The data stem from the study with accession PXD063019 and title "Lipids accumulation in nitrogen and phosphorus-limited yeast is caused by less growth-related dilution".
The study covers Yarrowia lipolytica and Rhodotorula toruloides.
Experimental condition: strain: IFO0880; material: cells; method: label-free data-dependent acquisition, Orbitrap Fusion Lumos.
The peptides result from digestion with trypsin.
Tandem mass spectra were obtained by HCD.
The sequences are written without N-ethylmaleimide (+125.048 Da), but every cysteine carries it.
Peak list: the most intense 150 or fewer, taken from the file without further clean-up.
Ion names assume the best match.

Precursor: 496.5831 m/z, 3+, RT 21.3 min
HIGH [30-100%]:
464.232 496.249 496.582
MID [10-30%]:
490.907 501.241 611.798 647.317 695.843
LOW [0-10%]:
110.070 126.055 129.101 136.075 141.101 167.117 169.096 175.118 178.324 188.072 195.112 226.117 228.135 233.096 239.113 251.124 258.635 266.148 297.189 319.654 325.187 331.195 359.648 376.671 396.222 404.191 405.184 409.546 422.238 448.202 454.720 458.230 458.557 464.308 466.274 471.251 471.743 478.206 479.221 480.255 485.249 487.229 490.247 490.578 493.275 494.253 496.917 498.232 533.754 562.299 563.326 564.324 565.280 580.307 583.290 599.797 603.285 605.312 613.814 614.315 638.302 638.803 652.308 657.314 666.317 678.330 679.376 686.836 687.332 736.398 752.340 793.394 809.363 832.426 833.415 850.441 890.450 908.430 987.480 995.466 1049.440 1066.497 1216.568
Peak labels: y1 +R 175.118, y3 +ND 404.191, y4 +P 501.241, y4++ 251.124, y5 +H 638.302, y5++ 319.654, y6 +N 752.340, y6++ 376.671, y7 +G 809.363, y7++ 405.184, y8 +V 908.430, y8++ 454.720, y9 +S 995.466, y9++ 498.232, y10 +A 1066.497, y10++ 533.754, y11++ +V 583.290, y12++ +G 611.798, y13++ +A 647.317, y14++ +P 695.843, y14+++ 464.232, b2 +PP 195.112, b3 +A 266.148, b5 +GV 422.238, b6 +A 493.275, b7 +S 580.307, b8 +V 679.376, b9 +G 736.398, b10 +N 850.441, b11++ +H 494.253, b13++ +PN 599.797, b14++ +D 657.314, y12-NH3++ 603.285, y14-H2O++ 686.836, y14-NH3++ 687.332, b7-H2O 562.299, b10-H2O 832.426, b10-NH3 833.415, b11-H2O++ 485.249, a2 167.117, parent-H2O+++ 490.578, parent-NH3+++ 490.907, parent+++ 496.582, int(PA-CO) 141.101, int(PA) 169.096, int(PAG) 226.117, int(AGV) 228.135, int(PAGV) 325.187, int(PAGVA) 396.222, imm. H 110.070, parent+++ isotope 496.917
Ranking:
- PPAGVASVGNHPNDR [0.99]
Modified residues: none | Intensity explained: 78% | Cleavages seen: 14 of 14 | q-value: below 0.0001 | Precursor neutral mass: 1486.727 Da